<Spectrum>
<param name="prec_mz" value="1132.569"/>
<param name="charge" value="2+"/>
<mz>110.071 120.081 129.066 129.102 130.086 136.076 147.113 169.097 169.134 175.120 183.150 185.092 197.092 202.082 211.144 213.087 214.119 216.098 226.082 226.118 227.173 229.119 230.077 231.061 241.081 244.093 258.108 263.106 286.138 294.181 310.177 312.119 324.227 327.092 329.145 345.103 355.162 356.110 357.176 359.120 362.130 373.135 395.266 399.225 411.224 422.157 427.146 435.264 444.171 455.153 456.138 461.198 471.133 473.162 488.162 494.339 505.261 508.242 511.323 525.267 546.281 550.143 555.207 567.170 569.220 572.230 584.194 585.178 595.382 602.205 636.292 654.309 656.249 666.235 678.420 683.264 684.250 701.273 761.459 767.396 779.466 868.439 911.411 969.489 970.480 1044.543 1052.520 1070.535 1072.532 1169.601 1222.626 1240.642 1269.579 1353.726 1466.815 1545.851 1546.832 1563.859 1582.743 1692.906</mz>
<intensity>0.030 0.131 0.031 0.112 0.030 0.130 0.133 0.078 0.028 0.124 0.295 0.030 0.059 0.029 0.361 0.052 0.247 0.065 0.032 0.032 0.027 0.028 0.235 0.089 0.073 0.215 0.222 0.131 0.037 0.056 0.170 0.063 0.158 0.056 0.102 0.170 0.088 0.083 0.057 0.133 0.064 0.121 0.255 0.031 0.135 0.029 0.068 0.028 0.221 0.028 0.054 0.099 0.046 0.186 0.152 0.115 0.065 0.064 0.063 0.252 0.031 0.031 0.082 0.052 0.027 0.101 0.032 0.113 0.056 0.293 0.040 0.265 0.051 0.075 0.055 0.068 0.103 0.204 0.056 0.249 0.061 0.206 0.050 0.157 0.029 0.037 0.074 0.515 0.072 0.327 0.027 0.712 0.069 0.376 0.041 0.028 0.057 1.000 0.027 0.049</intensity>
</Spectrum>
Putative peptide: VNDDQEPIIAVTTTLENTYK [very high, 99%]
Mods: none | Formula: C98H158N24O37 | Calculated monoisotopic mass: 2263.1220 Da | Intensity explained: 77% | Backbone bonds with an ion: 18 of 19 | Precursor neutral mass: 2263.123 Da
Fragment ions: 1563.859 is y14+, 1240.642 is y11+, 1070.535 is y9+, 1353.726 is y12+, 211.144 is internal PI, 1169.601 is y10+, 183.150 is internal PI-CO, 654.309 is y5+, 395.266 is internal PIIA, 525.267 is y4+, 767.396 is y6+, 214.119 is b2+, 230.077 is internal ND, 258.108 is internal QE, 444.171 is b4+, 244.093 is internal DQ, 868.439 is y7+, 701.273 is b6+, 473.162 is internal NDDQ, 310.177 is y2+, 345.103 is internal NDD, 324.227 is internal PII, 969.489 is y8+, 488.162 is internal DDQE, 411.224 is y3+, 359.120 is internal DDQ, 147.113 is y1+, 136.076 is imm(Y), 373.135 is internal DQE, 129.102 is y1-H2O+, 684.250 is b6-NH3+, 329.145 is b3+, 572.230 is b5+, 231.061 is internal DD, 355.162 is internal QEP, 555.207 is b5-NH3+, 1052.520 is y9-H2O+, 683.264 is b6-H2O+, 427.146 is b4-NH3+, 216.098 is internal NT, 508.242 is y4-NH3+, 312.119 is b3-NH3+, 197.092 is b2-NH3+, 1546.832 is y14-NH3+, 357.176 is internal LEN, 595.382 is internal PIIAVT, 911.411 is b8+, 1692.906 is y15+, 1466.815 is y13+, 130.086 is y1-NH3+, 202.082 is internal ND-CO, 1545.851 is y14-H2O+, 227.173 is internal II, 1222.626 is y11-H2O+

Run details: The study covers Spodoptera frugiperda and Trichoplusia ni. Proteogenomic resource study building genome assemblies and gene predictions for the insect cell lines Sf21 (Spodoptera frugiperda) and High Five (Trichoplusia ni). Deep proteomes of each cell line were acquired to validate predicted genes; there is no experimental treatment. Conditions of this sample: strain: Sf21; material: cells; extract: tryptic peptides, high pH reversed-phase prefractionated; method: MaxQuant Andromeda peak list, HCD FTMS. Enzyme used for proteolysis: trypsin. Fragment peaks have been charge-reduced to 1+ wherever their charge could be determined.